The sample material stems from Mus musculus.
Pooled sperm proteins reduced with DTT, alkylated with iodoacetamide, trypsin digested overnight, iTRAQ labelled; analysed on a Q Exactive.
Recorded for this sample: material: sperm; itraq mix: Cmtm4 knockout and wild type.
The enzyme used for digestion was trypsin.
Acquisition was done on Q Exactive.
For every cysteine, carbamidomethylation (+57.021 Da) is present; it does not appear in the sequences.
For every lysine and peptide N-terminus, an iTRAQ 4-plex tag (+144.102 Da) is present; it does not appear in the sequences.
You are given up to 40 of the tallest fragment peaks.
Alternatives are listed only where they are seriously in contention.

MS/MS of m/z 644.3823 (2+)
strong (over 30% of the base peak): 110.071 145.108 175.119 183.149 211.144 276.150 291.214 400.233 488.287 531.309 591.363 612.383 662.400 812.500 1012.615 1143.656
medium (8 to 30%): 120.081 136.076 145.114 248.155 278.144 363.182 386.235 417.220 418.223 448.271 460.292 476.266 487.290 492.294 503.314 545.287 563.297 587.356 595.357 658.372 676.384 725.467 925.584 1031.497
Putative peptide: MSLSLPLINR (very high, 99%)
Molecular formula: C54[13C]3H102N15[15N]O15S
Calculated mass: 1286.7502 Da
Mass error: -0.1 ppm
Explained intensity: 42%
Observed mass: 1286.750 Da
Assignments: 145.11 (cleaved tag) | 175.12 (y1) | 248.16 (a1) | 276.15 (b1) | 363.18 (b2) | 448.27 (a3) | 476.27 (b3) | 545.29 (b4-H2O) | 563.30 (b4) | 595.36 (y5-NH3) | 612.38 (y5) | 658.37 (b5-H2O) | 676.38 (b5) | 725.47 (y6) | 812.50 (y7) | 925.58 (y8) | 1012.62 (y9)